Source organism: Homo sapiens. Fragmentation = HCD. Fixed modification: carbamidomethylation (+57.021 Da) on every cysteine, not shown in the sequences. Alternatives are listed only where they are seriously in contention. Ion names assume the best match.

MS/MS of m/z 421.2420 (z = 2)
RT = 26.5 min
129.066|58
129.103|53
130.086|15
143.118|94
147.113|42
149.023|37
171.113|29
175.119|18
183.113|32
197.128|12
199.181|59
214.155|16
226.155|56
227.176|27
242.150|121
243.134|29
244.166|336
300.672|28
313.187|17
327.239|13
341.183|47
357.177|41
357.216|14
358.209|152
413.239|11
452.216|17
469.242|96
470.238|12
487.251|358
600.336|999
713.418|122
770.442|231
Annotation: {"147.11": "y1", "244.17": "y2", "358.21": "y3", "487.25": "y4", "600.34": "y5", "300.67": "y5 2+", "713.42": "y6", "357.22": "y6 2+", "770.44": "y7", "129.07": "b2", "242.15": "b3", "129.10": "y1-H2O", "130.09": "y1-NH3", "226.16": "y2-H2O", "341.18": "y3-NH3", "469.24": "y4-H2O", "214.16": "a3", "143.12": "int(GI-CO)", "171.11": "int(GI)", "199.18": "int(IL-CO)", "227.18": "int(IL)", "243.13": "int(LE)", "357.18": "int(LEN)", "413.24": "int(GILE)"}
Rank 1: AGILENPK, probability 0.99
Modified residues: none; Elemental formula: C37H64N10O12; Calculated mass: 840.4705 Da; Precursor error: -1.3 ppm; Protein: Argininosuccinate synthase (ASS1, P00966); Protein positions: 192-199; Organism: Homo sapiens; Observed mass: 840.469 Da; Residues the ladder does not order: none